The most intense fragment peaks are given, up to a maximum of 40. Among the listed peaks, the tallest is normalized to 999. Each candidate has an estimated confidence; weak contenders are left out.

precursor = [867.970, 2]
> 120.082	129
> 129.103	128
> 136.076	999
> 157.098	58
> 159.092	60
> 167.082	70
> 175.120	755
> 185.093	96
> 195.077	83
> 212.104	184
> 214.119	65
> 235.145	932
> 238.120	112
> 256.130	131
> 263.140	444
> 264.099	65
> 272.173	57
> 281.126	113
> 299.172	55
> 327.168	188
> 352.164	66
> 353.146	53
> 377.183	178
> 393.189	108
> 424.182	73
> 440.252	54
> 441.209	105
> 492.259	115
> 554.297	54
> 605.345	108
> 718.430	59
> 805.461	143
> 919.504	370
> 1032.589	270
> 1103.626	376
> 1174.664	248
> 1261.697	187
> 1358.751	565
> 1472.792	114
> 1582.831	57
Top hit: YVNPSAAINSLLVW(diox)R
Reliability: 0.90
Mods: dioxidation on W14; Chemical formula: C79H123N21O23; Theoretical neutral mass: 1733.9101 Da; Share of listed intensity explained: 88%; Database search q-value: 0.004; Protein: Hydrazine synthase subunit alpha (kuste2861, Q1Q0T2); Position in protein: 734-748; Protein's organism: Kuenenia stuttgartiensis; Observed mass: 1733.925 Da; Order not fixed by the main ion series: Y1-V2
Peak assignments:
> 120.082	129 <unknown>
> 129.103	128 <unknown>
> 136.076	999 <imm Y>
> 157.098	58 <int PS-CO>
> 159.092	60 <imm W>
> 167.082	70 <int PS-H2O>
> 175.120	755 <y1>
> 185.093	96 <int PS>
> 195.077	83 <unknown>
> 212.104	184 <int NP>
> 214.119	65 <int VN>
> 235.145	932 <a2>
> 238.120	112 <int PSA-H2O>
> 256.130	131 <int PSA>
> 263.140	444 <b2>
> 264.099	65 <unknown>
> 272.173	57 <unknown>
> 281.126	113 <unknown>
> 299.172	55 <int AIN>
> 327.168	188 <int PSAA>
> 352.164	66 <unknown>
> 353.146	53 <unknown>
> 377.183	178 <b3>
> 393.189	108 <y2>
> 424.182	73 <unknown>
> 440.252	54 <int PSAAI>
> 441.209	105 <unknown>
> 492.259	115 <y3>
> 554.297	54 <int PSAAIN>
> 605.345	108 <y4>
> 718.430	59 <y5>
> 805.461	143 <y6>
> 919.504	370 <y7>
> 1032.589	270 <y8>
> 1103.626	376 <y9>
> 1174.664	248 <y10>
> 1261.697	187 <y11>
> 1358.751	565 <y12>
> 1472.792	114 <y13>
> 1582.831	57 <unknown>

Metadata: The study covers Candidatus Kuenenia stuttgartensis and Candidatus Brocadia sapporoensis. Conditions of this sample: material: enrichment culture biomass. The proteins underwent trypsin digestion. The instrument was Q Exactive, and the fragmentation method was HCD.